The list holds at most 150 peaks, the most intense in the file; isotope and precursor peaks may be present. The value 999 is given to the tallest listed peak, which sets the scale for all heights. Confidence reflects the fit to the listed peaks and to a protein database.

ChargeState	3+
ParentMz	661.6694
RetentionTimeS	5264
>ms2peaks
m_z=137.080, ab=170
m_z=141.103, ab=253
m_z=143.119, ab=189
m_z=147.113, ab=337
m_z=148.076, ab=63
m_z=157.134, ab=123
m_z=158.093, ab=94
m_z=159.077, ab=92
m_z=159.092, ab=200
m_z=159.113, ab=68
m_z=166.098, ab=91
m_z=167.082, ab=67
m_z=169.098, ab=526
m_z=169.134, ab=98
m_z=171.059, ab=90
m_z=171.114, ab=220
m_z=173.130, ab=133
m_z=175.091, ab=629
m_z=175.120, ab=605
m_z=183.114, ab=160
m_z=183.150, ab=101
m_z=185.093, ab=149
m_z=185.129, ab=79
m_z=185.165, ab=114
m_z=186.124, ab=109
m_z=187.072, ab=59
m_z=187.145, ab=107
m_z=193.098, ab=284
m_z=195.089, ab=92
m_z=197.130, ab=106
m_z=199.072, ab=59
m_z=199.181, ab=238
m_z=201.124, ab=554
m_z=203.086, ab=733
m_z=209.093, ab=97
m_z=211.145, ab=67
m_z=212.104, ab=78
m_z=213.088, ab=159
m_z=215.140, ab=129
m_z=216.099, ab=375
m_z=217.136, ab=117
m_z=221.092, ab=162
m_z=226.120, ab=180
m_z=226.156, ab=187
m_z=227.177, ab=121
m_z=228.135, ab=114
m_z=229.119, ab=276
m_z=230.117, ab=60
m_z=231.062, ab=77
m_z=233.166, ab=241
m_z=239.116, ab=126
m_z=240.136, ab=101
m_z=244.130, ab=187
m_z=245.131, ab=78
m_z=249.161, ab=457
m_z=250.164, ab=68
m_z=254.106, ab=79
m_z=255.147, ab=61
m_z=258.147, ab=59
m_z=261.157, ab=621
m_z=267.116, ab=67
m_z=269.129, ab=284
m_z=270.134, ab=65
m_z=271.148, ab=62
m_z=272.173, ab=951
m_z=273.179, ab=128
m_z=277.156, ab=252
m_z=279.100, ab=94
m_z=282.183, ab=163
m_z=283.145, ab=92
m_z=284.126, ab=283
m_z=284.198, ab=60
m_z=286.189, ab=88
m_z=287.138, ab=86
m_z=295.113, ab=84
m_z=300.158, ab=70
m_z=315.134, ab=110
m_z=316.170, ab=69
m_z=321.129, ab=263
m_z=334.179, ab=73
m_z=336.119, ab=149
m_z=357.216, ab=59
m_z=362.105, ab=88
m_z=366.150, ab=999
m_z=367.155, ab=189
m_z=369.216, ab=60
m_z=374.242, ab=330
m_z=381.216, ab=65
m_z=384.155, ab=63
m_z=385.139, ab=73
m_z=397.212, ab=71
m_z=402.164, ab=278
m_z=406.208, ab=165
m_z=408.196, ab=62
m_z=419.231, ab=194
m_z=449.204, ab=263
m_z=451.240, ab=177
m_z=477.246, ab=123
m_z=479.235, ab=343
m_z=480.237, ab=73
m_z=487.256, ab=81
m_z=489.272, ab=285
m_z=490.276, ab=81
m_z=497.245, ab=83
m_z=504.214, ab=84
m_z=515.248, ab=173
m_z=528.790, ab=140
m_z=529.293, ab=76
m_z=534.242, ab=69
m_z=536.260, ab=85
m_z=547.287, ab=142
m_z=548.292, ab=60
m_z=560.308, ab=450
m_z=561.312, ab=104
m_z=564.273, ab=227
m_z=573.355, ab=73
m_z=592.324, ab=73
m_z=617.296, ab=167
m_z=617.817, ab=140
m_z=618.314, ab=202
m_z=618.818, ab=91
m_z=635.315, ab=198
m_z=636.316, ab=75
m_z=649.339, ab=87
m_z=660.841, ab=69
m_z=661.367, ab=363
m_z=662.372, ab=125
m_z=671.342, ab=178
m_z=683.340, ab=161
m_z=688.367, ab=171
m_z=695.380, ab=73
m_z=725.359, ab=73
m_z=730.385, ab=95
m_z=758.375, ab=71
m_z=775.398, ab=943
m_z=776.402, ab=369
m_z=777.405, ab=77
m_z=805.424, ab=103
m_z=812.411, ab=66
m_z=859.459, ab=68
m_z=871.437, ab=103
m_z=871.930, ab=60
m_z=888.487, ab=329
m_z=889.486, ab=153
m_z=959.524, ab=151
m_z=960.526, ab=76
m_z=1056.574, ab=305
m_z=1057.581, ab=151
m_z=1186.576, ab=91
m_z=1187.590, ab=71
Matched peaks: 147.113: y1 | 175.091: a2 | 203.086: b2 | 244.130: y2-17 | 245.131: y2-17 iso1 | 261.157: y2 | 282.183: int(PAI) | 284.126: int(DPA) | 284.198: int(IIG) | 287.138: int(SQA) | 300.158: int(ADI) | 315.134: int(QAD) | 334.179: int(IGY) | 336.119: int(GYD) | 357.216: y3-17 | 366.150: b3 | 367.155: b3 iso1 | 369.216: int(PAIS) | 374.242: y3 | 397.212: int(DPAI) | 402.164: int(SQAD) | 408.196: int(MYI) | 449.204: int(IGYD) | 451.240: a4 | 479.235: b4 | 480.237: b4 iso1 | 489.272: y4 | 490.276: y4 iso1 | 528.790: y10^2 | 529.293: y10^2 iso1 | 560.308: y5 | 561.312: y5 iso1 | 592.324: b5 | 649.339: b6 | 671.342: y6-17 | 688.367: y6 | 758.375: y7-17 | 775.398: y7 | 776.402: y7 iso1 | 777.405: y7 iso2 | 812.411: b7 | 888.487: y8 | 889.486: y8 iso1 | 959.524: y9 | 960.526: y9 iso1 | 1056.574: y10 | 1057.581: y10 iso1
Assignment: AMYIIGYDPAISQADINK - confident
Modified residues: none
Molecular formula: C89H139N21O28S
Calculated monoisotopic mass: 1981.9819 Da
Explained intensity: 41%
Order not fixed by the main ion series: A1-M2

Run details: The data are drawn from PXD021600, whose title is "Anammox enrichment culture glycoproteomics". Organisms in this study: Candidatus Kuenenia stuttgartensis and Candidatus Brocadia sapporoensis. Bead-beating lysis, TCA precipitation, reduction/alkylation, trypsin digestion, HLB desalting, optional ZIC glycopeptide enrichment or in-gel digestion; nanoLC C18 on Q Exactive Plus, DDA top10 (MS2 17K or 140K resolution). The peptides result from digestion with trypsin. Fragmentation technique: HCD.